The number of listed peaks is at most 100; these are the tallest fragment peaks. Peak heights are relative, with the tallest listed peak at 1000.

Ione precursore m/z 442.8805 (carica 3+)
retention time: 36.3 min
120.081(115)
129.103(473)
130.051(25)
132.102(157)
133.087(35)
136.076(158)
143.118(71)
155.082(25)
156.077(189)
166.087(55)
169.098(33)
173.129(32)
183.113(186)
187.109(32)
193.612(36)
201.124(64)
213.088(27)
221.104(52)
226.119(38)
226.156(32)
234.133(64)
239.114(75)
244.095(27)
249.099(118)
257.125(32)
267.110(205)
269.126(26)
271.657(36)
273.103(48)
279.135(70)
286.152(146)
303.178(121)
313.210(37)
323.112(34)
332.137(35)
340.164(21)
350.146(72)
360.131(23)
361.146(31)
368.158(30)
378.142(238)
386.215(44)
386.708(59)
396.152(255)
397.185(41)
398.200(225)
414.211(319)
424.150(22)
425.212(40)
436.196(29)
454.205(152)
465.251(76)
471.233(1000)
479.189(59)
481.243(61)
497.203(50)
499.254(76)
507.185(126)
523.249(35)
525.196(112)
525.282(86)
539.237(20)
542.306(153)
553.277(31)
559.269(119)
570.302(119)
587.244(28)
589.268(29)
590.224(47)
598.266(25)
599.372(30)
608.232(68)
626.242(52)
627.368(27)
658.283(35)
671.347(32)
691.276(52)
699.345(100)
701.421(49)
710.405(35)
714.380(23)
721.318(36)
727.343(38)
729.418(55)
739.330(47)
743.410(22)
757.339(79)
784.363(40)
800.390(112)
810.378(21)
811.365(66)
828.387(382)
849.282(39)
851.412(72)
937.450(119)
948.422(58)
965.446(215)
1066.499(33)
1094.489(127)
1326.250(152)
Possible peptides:
1. REQGVEEHETL - 99%
Modified residues: none | Matched intensity: 50% | Bond coverage: 9 of 10 | Protein match: Talin-1 (TLN1, Q9Y490) | Residues: 181-191 | Organism: Homo sapiens | Precursor neutral mass: 1325.620 Da | Order not shown by the fragments: R1-E2
Annotated peaks: 132.102: y1; 269.126: b2-17; 286.152: b2; 350.146: internal HET-18; 368.158: internal HET; 378.142: internal EEH-18; 386.215: a3; 396.152: internal EEH; 397.185: b3-17; 414.211: b3; 454.205: b4-17; 471.233: b4; 481.243: y4-18; 497.203: internal EHET; 499.254: y4; 525.196: internal EEHE; 539.237: b9-17^2+; 542.306: a5; 553.277: b5-17; 570.302: b5; 589.268: b10-18^2+; 671.347: a6; 699.345: b6; 739.330: y6-18; 757.339: y6; 800.390: a7; 810.378: b7-18; 811.365: b7-17; 828.387: b7; 937.450: a8; 948.422: b8-17; 965.446: b8; 1066.499: a9; 1094.489: b9

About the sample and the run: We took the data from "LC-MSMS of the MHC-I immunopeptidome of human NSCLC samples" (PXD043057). The sample was taken from Homo sapiens. Proteolytic digestion was not part of the sample preparation. Acquired on orbitrap.